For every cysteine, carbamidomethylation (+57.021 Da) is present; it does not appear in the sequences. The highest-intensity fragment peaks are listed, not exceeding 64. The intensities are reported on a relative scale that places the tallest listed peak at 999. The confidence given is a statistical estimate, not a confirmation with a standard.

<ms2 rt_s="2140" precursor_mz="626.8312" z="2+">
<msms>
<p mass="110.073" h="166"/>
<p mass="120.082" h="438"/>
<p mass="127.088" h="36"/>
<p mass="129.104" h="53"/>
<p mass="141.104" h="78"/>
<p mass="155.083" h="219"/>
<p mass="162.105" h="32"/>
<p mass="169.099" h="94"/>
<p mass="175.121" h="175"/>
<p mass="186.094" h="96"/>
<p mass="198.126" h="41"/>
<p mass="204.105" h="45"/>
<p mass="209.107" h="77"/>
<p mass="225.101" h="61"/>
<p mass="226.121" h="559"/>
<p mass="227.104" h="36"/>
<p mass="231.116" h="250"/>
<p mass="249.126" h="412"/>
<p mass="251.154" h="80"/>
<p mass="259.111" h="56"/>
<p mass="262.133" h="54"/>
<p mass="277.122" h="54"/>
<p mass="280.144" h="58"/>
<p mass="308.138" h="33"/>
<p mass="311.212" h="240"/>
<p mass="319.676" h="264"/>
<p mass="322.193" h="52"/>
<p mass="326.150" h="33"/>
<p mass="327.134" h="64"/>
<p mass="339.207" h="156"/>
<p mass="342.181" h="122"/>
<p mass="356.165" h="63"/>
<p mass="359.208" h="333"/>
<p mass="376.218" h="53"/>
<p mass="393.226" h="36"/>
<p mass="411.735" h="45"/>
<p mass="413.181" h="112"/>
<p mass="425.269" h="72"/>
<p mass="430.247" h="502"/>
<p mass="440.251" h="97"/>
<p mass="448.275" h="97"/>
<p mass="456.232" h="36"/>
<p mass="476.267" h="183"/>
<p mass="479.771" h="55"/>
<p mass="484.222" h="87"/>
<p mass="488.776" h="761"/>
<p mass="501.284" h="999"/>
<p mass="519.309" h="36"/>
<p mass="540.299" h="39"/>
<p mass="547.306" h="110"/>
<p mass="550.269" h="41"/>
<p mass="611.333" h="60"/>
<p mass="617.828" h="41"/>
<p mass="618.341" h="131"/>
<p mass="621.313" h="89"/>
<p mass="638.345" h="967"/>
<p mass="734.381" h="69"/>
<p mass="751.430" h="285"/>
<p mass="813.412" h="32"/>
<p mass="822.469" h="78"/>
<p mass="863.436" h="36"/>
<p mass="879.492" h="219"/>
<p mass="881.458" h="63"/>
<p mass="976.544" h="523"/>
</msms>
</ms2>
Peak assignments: 175.12 y1 | 359.21 y3 | 430.25 y4 | 501.28 y5 | 638.35 y6 | 319.68 y6(2+) | 751.43 y7 | 376.22 y7(2+) | 822.47 y8 | 411.74 y8(2+) | 879.49 y9 | 440.25 y9(2+) | 976.54 y10 | 488.78 y10(2+) | 277.12 b2 | 342.18 y3-NH3 | 621.31 y6-NH3 | 479.77 y10-H2O(2+) | 259.11 b2-H2O | 356.17 b3-H2O | 484.22 b5-H2O | 249.13 a2 | 617.83 prec-H2O(2+) | 127.09 int PG-CO | 141.10 int AP-CO | 155.08 int PG | 169.10 int AP | 209.11 int HA | 226.12 int PGA | 251.15 int LH | 280.14 int HAA | 322.19 int ALH | 339.21 int PGAL | 393.23 int ALHA | 476.27 int PGALH | 547.31 int PGALHA | 110.07 H immonium | 120.08 F immonium
Interpretation: EFPGALHAAPSR [very high, 99%]
Modifications: none | Chemical formula: C56H85N17O16 | Explained intensity: 82%

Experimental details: The sample originates from Homo sapiens. Fragmentation was carried out by HCD.